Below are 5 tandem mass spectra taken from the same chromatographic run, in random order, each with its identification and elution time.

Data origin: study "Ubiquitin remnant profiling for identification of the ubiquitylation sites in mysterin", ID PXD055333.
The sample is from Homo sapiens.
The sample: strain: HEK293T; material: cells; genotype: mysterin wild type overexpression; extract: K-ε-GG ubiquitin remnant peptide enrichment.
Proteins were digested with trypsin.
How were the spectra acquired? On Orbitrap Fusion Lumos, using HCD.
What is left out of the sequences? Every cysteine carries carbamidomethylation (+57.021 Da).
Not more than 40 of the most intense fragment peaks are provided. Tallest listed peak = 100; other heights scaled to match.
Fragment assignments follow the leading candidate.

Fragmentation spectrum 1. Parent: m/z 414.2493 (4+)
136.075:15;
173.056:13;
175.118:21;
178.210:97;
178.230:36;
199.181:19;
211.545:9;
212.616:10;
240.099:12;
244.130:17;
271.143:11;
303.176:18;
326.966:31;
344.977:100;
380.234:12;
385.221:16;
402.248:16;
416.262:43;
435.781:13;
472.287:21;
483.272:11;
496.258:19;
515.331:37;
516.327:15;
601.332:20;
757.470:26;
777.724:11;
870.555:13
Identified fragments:
y1+ 175.12
y2+ 303.18
b3+ 385.22
y3+ 416.26
y6++ 435.78
b4-NH3+ 496.26
y4+ 515.33
y5+ 757.47
y6+ 870.56
Candidates, best first:
#1 KQQQLSALK[GG]VLQR (confidence 99%)
RT (min): 52.1

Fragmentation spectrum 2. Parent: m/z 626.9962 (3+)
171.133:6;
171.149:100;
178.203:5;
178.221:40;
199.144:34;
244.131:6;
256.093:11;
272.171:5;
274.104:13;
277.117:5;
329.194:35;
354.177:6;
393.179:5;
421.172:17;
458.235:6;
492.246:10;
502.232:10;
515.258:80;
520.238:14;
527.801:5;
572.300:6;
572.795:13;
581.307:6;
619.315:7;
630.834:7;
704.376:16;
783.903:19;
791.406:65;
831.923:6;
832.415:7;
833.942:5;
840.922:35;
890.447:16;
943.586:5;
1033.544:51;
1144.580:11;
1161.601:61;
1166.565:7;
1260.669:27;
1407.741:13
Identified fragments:
a2+ 171.15
b2+ 199.14
int VGS 244.13
int GSE-H2O 256.09
y2+ 272.17
int GSE 274.10
int EF 277.12
y3+ 329.19
int GSEF 421.17
y4+ 458.24
y5+ 515.26
y9-H2O++ 572.30
y9-NH3++ 572.80
y9++ 581.31
b6+ 619.32
y10++ 630.83
y11++ 704.38
y7+ 791.41
y14-H2O++ 831.92
y14-NH3++ 832.42
y14++ 840.92
y15++ 890.45
y8+ 1033.54
y9-NH3+ 1144.58
y9+ 1161.60
y10+ 1260.67
y11+ 1407.74
Candidates, best first:
#1 VVGSEFVQK[GG]YLGEGPR (confidence 99%)
RT (min): 72.9

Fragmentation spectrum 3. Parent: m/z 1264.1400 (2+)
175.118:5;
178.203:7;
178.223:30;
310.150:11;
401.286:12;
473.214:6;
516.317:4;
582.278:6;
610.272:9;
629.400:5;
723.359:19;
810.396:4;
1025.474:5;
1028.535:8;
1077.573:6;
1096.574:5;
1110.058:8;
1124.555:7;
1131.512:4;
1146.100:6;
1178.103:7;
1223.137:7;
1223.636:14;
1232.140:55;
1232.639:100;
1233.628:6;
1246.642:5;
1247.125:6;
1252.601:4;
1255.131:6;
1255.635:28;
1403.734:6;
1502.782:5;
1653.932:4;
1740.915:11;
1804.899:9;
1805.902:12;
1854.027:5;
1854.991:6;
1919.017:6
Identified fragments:
y1+ 175.12
b3+ 310.15
y3+ 401.29
b4+ 473.21
y4+ 516.32
a5+ 582.28
b5+ 610.27
y5+ 629.40
b6+ 723.36
b7+ 810.40
b9+ 1025.47
b10+ 1124.56
y19-CH4SO++ 1146.10
y19++ 1178.10
parent-CH4SO++ 1232.14
parent-CH4SO++ M+1 1232.64
b11+ 1252.60
parent-H2O++ 1255.13
parent-NH3++ 1255.64
y11+ 1403.73
y12+ 1502.78
y15-CH4SO+ 1740.92
y15+ 1804.90
y15+ M+1 1805.90
Candidates, best first:
#1 ATHYHLSSQVQEM[Oxidation]AGK[GG]IDLLR (confidence 99%)
RT (min): 61.9

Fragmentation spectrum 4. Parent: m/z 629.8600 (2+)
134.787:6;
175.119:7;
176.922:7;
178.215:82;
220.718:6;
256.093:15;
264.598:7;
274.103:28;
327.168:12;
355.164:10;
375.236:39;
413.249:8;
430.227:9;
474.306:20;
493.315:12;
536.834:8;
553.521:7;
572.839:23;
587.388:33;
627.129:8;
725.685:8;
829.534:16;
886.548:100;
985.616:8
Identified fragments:
y1+ 175.12
b3-H2O+ 256.09
b3+ 274.10
b4-H2O+ 355.16
y3+ 375.24
int GK[GG]L 413.25
y4+ 474.31
y8++ 493.32
y9++ 536.83
y5+ 587.39
y6+ 829.53
y7+ 886.55
y8+ 985.62
Candidates, best first:
#1 ADSVGK[GG]LVTVR (confidence 99%)
RT (min): 49.7

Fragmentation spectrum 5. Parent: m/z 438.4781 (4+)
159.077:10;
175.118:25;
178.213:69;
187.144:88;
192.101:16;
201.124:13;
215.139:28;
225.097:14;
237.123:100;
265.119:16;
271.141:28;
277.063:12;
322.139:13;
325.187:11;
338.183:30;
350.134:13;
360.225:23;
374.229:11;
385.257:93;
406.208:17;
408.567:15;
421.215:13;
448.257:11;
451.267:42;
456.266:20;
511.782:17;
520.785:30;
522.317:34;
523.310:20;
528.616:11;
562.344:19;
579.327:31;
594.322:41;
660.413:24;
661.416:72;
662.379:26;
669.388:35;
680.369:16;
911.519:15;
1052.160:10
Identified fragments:
y1+ 175.12
a2+ 237.12
b2+ 265.12
b3+ 322.14
int YGE 350.13
y3+ 385.26
y6++ 456.27
y7-H2O++ 511.78
y7++ 520.79
y4+ 522.32
y8++ 594.32
y5+ 669.39
y6+ 911.52
Candidates, best first:
#1 TYGEIFEK[GG]FHPIR (confidence 99%)
RT (min): 68.2